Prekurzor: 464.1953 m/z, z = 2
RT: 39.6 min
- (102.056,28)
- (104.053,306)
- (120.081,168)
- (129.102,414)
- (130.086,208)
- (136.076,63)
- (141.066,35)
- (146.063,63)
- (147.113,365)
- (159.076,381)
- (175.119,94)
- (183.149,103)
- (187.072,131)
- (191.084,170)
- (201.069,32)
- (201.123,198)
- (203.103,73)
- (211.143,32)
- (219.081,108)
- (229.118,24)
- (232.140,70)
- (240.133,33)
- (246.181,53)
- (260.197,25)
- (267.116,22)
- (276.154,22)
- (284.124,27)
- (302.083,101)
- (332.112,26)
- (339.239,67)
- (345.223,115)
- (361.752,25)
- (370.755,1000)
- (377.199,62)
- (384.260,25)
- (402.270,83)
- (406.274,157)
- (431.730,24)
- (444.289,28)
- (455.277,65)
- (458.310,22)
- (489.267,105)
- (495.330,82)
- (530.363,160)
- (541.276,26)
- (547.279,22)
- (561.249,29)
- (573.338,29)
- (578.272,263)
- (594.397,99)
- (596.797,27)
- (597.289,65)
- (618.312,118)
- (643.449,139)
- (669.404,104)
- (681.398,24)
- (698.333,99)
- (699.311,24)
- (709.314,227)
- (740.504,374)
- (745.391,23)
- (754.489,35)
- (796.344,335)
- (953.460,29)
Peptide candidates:
#1 MSMNSMAR - 99%
Modifications: none
Calculated mass: 926.3772 Da
Intensity explained: 22%
Measured neutral mass: 926.376 Da
Explained peaks: 175.119 y1, 377.199 y3, 578.272 y5, 709.314 y6, 796.344 y7, 219.081 b2, 561.249 y5-NH3, 201.069 b2-H2O, 332.112 b3-H2O, 191.084 a2, 104.053 immonium M

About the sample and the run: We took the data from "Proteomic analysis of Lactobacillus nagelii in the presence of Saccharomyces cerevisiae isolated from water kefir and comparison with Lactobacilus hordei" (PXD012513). Conditions of this sample: organism: Liquorilactobacillus hordei; strain: TMW 1.1822; material: whole culture cells; treatment: none (single culture); time: 10 hour; medium: water kefir medium. Enzyme used for proteolysis: trypsin. Note that the data were acquired on Q Exactive HF with HCD fragmentation.